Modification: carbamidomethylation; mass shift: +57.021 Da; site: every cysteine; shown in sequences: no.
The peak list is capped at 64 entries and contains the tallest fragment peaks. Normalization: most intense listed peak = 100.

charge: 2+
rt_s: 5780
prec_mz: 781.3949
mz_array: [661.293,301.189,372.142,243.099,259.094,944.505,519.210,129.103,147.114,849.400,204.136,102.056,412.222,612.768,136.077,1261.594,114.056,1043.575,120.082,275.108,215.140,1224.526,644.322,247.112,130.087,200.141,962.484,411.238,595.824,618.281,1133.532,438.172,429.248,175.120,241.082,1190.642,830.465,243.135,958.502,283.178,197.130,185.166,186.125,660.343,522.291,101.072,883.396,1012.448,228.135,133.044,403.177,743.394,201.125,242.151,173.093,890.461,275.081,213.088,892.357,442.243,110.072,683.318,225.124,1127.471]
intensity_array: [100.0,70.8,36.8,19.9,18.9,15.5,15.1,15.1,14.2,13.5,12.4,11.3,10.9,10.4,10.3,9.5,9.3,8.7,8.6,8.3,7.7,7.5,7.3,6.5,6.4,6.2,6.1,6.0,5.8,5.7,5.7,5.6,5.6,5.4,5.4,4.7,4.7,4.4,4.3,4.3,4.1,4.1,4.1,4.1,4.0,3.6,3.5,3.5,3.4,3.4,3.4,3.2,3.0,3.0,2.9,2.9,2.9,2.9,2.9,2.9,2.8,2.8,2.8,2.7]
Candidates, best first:
- (carb)-AQEFVNCKIQPGK (0.90)
Modifications: carbamylation on the N-terminus | Monoisotopic mass: 1560.7719 Da | Precursor mass error: +2.2 ppm | Explained intensity: 41% | Bond coverage: 10 of 12 | From protein: Glutaredoxin-1 (GLRX, P35754) | Protein positions: 2-14 | Organism: Homo sapiens
Ions assigned: 101.07: imm(Q), 102.06: imm(E), 120.08: imm(F), 129.10: y_1-H2O, 130.09: y_1-NH3, 133.04: imm(C(cam)), 147.11: y_1, 186.13: y_2-H2O, 204.14: y_2, 283.18: y_3-H2O, 301.19: y_3, 403.18: NCK internal, 411.24: y_4-H2O, 412.22: y_4-NH3, 429.25: y_4, 522.29: y_9++, 595.82: y_10++, 618.28: b_5, 660.34: y_11++, 830.47: y_7, 892.36: b_7, 944.51: y_8, 1043.58: y_9, 1133.53: b_9, 1190.64: y_10, 1261.59: b_10

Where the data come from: Source species: Homo sapiens. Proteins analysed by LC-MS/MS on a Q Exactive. Sample conditions: method: Q Exactive, LC-MS/MS. The peptides come from proteins digested with trypsin. MS/MS fragmentation: HCD.